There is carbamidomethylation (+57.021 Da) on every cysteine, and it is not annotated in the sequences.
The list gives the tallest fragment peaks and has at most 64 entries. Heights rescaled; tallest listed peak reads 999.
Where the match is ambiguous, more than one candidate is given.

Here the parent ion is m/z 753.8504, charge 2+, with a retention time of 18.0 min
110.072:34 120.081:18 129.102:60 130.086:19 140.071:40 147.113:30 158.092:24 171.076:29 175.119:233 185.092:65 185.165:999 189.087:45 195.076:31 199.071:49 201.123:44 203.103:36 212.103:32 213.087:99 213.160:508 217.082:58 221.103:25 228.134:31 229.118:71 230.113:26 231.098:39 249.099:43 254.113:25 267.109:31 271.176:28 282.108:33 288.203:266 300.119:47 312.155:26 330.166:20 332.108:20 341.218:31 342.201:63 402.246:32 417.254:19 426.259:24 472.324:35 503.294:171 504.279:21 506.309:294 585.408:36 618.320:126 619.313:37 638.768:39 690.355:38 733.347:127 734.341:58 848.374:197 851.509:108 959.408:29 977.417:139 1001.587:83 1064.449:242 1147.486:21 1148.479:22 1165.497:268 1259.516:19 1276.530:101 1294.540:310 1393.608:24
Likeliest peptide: LVQ[Deamidated]TSEDDDTNIR
Est. probability: 0.99
Close rivals: -
Theoretical neutral mass: 1505.6845 Da | Mass error: +1.1 ppm | Share of listed intensity explained: 77% | Cleavages seen: 12 of 12 | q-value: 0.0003 | Residues whose order the peaks leave open: none
Fragment ions: {"158.092": "y1-NH3", "171.076": "internal TS-H2O", "175.119": "y1", "185.165": "a2", "189.087": "internal TS", "199.071": "internal SE-H2O", "201.123": "internal VQ[Deamidated]-CO", "203.103": "internal Q[Deamidated]T-CO", "213.087": "internal Q[Deamidated]T-H2O", "213.160": "b2", "217.082": "internal SE", "228.134": "internal NI", "229.118": "internal VQ[Deamidated]", "231.098": "internal Q[Deamidated]T", "271.176": "y2-NH3", "288.203": "y2", "312.155": "internal VQ[Deamidated]T-H2O", "330.166": "internal VQ[Deamidated]T", "332.108": "internal SED", "342.201": "b3", "402.246": "y3", "503.294": "y4", "618.320": "y5", "638.768": "y11-H2O^2+", "733.347": "y6", "848.374": "y7", "959.408": "y8-H2O", "977.417": "y8", "1064.449": "y9", "1147.486": "y10-H2O", "1148.479": "y10-NH3", "1165.497": "y10", "1276.530": "y11-H2O", "1294.540": "y11", "1393.608": "y12"}

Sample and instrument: The digesting enzyme was trypsin. Instrument: Q Exactive; fragmentation: HCD.